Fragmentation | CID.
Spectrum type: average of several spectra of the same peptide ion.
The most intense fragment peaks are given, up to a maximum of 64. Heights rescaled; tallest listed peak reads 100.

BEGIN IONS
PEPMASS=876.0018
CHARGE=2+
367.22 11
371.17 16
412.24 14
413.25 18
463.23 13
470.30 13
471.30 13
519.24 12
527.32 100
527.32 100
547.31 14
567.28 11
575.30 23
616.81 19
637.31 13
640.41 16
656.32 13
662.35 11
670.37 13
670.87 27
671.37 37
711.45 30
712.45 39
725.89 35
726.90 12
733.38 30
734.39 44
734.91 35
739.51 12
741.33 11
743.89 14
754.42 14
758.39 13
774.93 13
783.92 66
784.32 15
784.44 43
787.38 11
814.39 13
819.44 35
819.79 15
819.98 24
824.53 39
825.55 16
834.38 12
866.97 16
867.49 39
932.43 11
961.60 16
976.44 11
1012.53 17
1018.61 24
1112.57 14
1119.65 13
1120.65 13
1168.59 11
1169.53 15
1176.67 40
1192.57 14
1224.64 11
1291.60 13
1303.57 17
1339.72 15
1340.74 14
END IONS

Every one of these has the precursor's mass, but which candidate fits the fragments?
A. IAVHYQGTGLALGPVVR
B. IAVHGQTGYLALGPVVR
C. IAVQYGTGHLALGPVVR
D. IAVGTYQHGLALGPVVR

Selected: C, IAVQYGTGHLALGPVVR. Matched b and y ions by option: 9 for A, 9 for B, 18 for C and 11 for D.

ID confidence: 99%
Assignments: 367.22 int. LGPV | 412.24 b(4) | 470.30 y(4) | 527.32 y(5) | 547.31 a(5) | 575.30 b(5) | 640.41 y(6) | 670.37 y(13)^2 | 711.45 y(7) | 725.89 y(14)-NH3^2 | 733.38 b(7) | 734.39 y(14)^2 | 774.93 y(15)-H2O^2 | 783.92 y(15)^2 | 819.44 y(16)^2 | 824.53 y(8) | 866.97 parent-H2O^2 | 867.49 parent-NH3^2 | 961.60 y(9) | 1018.61 y(10) | 1119.65 y(11) | 1120.65 y(11)+i | 1176.67 y(12) | 1224.64 b(12) | 1339.72 y(13) | 1340.74 y(13)+i